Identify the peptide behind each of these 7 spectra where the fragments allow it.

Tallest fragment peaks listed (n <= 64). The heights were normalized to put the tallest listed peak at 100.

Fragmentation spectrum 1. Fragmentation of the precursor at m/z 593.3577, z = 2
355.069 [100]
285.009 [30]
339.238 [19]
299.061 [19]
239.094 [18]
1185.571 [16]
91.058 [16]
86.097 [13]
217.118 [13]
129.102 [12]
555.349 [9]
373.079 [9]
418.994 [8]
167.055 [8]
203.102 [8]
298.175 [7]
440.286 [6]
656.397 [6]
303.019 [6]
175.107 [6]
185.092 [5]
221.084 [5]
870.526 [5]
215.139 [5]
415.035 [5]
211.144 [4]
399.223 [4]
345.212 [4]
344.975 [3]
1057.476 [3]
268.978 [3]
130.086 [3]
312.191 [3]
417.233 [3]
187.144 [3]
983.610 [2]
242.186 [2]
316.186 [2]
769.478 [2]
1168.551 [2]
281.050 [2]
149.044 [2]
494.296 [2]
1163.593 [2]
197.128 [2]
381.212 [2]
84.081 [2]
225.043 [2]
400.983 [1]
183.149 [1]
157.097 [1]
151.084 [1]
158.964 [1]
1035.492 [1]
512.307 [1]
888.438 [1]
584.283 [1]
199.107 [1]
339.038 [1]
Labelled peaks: 217.118 y2 +PT, 345.212 y3 +K, 555.349 y5 +PL, 656.397 y6 +T, 769.478 y7 +L, 870.526 y8 +T, 983.610 y9 +L, 203.102 b2 +TT, 316.186 b3 +L, 417.233 b4 +T, 199.107 y2-H2O, 440.286 y4-H2O, 185.092 b2-H2O, 298.175 b3-H2O, 399.223 b4-H2O, 512.307 b5-H2O, 175.107 a2, 312.191 int. LTP, 339.238 int. PLK, 84.081 Imm-K-NH3, 86.097 Imm-L/I
Possible sequences:
* TTLTLTPLKPT (confident, 99%)
Molecular formula: C54H96N12O17; Precursor mass error: -0.7 ppm; Matched intensity: 28%; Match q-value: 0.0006; Species: Nitrososphaera viennensis

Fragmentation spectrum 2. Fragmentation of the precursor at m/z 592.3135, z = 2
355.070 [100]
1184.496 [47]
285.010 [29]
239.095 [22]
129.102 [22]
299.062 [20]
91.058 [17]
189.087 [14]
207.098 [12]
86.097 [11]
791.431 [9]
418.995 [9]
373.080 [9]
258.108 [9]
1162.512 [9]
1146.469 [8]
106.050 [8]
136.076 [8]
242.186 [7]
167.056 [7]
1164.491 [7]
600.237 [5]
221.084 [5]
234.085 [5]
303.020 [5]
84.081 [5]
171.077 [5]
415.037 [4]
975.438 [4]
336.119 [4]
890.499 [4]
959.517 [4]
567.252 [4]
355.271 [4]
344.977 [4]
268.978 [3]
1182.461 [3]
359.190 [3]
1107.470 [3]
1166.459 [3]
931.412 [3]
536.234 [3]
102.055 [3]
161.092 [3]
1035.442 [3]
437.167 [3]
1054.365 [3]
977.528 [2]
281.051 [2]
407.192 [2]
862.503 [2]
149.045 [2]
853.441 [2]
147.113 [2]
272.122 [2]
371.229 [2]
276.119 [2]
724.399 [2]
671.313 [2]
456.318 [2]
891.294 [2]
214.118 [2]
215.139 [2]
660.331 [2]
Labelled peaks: 106.050 y1 +S, 207.098 y2 +T, 242.186 b2 +LK, 355.271 b3 +I, 456.318 b4 +T, 791.431 b7 +YGD, 890.499 b8 +V, 977.528 b9 +S, 189.087 y2-H2O, 276.119 y3-H2O, 959.517 b9-H2O, 862.503 a8, 84.081 Imm-K-NH3, 86.097 Imm-L/I, 136.076 Imm-Y
Possible sequences:
* LKITYGDVSTS (confident, 99%)
Molecular formula: C52H86N12O19; Precursor mass error: -0.7 ppm; Matched intensity: 18%; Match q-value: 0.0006; Species: Nitrososphaera viennensis

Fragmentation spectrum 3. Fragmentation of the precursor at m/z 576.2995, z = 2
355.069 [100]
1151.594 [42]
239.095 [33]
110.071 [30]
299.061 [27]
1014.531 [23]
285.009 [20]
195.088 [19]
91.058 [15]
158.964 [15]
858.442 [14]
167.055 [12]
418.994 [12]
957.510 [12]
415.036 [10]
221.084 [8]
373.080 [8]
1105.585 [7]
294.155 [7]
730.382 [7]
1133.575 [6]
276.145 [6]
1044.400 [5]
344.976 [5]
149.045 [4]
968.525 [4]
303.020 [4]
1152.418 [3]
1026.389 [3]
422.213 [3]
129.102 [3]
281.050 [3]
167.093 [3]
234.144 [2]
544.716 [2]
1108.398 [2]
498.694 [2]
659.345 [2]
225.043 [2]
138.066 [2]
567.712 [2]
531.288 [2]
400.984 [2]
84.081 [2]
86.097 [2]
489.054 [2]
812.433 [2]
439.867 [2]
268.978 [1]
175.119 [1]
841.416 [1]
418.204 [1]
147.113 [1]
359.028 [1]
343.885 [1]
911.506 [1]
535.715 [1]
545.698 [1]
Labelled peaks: 147.113 y1 +K, 659.345 y6, 957.510 y9 +AIN, 1014.531 y10 +G, 195.088 b2 +HG, 418.204 b8++, 129.102 y1-H2O, 167.093 a2, 1151.594 prec, 84.081 Imm-K-NH3, 86.097 Imm-L/I, 110.071 Imm-H
Possible sequences:
* HGAINPMNLGK (doubtful, 30%)

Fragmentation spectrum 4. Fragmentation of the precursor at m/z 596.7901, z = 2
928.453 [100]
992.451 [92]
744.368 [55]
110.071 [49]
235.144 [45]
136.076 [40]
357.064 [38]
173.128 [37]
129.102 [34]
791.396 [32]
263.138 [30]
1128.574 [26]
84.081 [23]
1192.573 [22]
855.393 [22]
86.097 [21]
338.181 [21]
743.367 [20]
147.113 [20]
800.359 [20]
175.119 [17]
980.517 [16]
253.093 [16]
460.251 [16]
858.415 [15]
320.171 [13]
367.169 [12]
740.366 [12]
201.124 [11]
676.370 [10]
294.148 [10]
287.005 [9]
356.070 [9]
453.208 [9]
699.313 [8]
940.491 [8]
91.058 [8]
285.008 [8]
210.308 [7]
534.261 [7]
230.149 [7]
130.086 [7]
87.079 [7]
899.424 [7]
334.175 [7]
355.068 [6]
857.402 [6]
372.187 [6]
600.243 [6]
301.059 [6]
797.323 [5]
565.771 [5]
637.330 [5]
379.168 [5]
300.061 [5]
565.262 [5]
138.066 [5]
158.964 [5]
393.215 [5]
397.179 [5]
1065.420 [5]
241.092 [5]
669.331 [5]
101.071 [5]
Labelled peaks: 147.113 y1 +K, 294.148 y2 +M(ox), 393.215 y3 +V, 669.331 y5 +LM(diox), 740.366 y6 +A, 855.393 y7 +D, 992.451 y8 +H, 201.124 b2 +SL, 338.181 b3 +H, 453.208 b4 +D, 637.330 b6 +AL, 800.359 b7 +M(diox), 899.424 b8 +V, 129.102 y1-H2O, 130.086 y1-NH3, 230.149 y2-CH4SO, 676.370 y6-CH4SO, 791.396 y7-CH4SO, 928.453 y8-CH4SO, 320.171 b3-H2O, 173.128 a2, 1192.573 prec, 84.081 Imm-K-NH3, 86.097 Imm-L/I, 110.071 Imm-H
Possible sequences:
* SLHDALM(diox)VM(ox)K (fairly confident, 90%)
Molecular formula: C49H85N13O17S2; Precursor mass error: +2.4 ppm; Matched intensity: 54%; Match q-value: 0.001; Species: Nitrososphaera viennensis

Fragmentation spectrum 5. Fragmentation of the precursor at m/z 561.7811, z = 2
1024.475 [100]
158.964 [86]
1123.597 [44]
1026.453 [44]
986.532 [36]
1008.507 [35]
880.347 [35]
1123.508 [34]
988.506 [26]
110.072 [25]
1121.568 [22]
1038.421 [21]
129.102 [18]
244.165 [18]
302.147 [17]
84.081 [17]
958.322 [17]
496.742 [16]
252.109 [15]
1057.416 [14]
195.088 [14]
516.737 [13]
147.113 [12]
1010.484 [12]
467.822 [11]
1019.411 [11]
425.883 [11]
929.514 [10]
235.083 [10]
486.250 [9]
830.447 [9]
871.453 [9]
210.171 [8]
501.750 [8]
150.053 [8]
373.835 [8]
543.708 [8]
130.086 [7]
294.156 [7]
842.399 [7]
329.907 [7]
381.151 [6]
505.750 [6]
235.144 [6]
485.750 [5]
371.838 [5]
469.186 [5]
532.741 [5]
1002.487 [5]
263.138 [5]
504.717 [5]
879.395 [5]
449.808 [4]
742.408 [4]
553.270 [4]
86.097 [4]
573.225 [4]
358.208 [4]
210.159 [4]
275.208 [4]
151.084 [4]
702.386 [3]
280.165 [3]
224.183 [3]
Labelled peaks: 147.113 y1 +K, 244.165 y2 +P, 358.208 y3 +N, 742.408 y7, 871.453 y8 +E, 1008.507 y9 +H, 252.109 b2 +NH, 381.151 b3 +E, 879.395 b8, 129.102 y1-H2O, 130.086 y1-NH3, 235.083 b2-NH3, 553.270 prec-NH3++, 84.081 Imm-K-NH3, 86.097 Imm-L/I, 110.072 Imm-H
Possible sequences:
* NHEN(deam)GVLNPK (fairly confident, 90%)
Molecular formula: C47H75N15O17; Precursor mass error: +1.0 ppm; Matched intensity: 21%; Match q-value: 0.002; Species: Nitrososphaera viennensis

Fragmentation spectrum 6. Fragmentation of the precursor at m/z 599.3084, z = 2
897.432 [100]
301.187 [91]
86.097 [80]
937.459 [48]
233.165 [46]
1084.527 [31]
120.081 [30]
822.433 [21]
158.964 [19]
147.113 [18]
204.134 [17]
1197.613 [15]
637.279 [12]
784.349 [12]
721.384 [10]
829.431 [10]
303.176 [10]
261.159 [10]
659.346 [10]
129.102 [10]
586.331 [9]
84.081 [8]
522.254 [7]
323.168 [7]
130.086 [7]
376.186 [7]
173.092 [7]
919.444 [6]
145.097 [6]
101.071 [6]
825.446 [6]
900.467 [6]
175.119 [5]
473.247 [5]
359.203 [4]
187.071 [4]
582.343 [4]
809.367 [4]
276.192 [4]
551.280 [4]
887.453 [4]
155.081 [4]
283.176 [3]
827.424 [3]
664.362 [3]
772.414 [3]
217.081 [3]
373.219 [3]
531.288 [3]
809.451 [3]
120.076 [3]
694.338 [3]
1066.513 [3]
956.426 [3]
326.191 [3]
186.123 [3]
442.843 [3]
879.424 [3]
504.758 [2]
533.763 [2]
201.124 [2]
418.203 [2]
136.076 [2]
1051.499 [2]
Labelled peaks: 147.113 y1 +K, 204.134 y2 +G, 301.187 y3 +P, 551.280 y5 +LD(na), 664.362 y6 +L, 721.384 y7 +G, 822.433 y8 +T, 937.459 y9 +D, 1084.527 y10 +F, 261.159 b2 +LF, 376.186 b3 +D, 897.432 b8, 1051.499 b10 +PG, 129.102 y1-H2O, 130.086 y1-NH3, 186.123 y2-H2O, 283.176 y3-H2O, 919.444 y9-H2O, 1066.513 y10-H2O, 533.763 y10-H2O++, 879.424 b8-H2O, 233.165 a2, 1197.613 prec, 155.081 int. PG, 217.081 int. DT, 84.081 Imm-K-NH3, 86.097 Imm-L/I, 120.081 Imm-F
Possible sequences:
* LFDTGLLDPGK with a sodium ion in place of a proton (+21.982 Da) (unlocalised) (fairly confident, 90%)
Species: Nitrososphaera viennensis

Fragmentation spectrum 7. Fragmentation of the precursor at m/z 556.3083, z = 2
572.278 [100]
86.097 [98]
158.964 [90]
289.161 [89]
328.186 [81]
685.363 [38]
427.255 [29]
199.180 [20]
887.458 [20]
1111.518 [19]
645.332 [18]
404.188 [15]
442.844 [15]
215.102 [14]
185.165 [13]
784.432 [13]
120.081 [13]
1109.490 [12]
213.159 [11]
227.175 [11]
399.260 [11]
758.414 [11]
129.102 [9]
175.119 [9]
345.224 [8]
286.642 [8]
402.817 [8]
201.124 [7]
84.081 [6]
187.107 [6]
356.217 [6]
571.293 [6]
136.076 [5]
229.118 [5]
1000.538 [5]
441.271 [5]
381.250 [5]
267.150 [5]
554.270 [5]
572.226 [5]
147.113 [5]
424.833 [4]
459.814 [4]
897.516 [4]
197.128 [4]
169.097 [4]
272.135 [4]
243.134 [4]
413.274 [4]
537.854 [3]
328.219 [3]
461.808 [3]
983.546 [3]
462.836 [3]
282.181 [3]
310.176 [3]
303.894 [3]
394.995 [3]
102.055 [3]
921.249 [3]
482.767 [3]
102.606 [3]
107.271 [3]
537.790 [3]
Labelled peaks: 175.119 y1 +R, 289.161 y2 +N, 404.188 y3 +N(deam), 572.278 y5 +PA, 286.642 y5++, 685.363 y6 +I, 784.432 y7 +V, 897.516 y8 +L, 215.102 b2 +VD, 328.186 b3 +L, 427.255 b4 +V, 272.135 y2-NH3, 310.176 b3-H2O, 187.107 a2, 399.260 a4, 169.097 int. PA, 185.165 int. LV-CO, 201.124 int. DL-CO, 213.159 int. LV, 229.118 int. DL, 282.181 int. IPA, 381.250 int. VIPA, 441.271 int. DLVI, 86.097 Imm-L/I
Possible sequences:
* VDLVIPAN(deam)NR (confident, 99%)
Molecular formula: C48H82N14O16; Precursor mass error: -1.1 ppm; Matched intensity: 62%; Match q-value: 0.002; Species: Nitrososphaera viennensis

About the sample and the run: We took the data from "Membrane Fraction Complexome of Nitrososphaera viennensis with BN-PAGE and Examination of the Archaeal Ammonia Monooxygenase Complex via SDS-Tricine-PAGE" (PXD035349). organism=Nitrososphaera viennensis EN76. Digestion was done with trypsin. Instrument for these spectra: Q Exactive HF. Processing: isotope clusters collapsed and converted to charge 1; other peaks left as measured.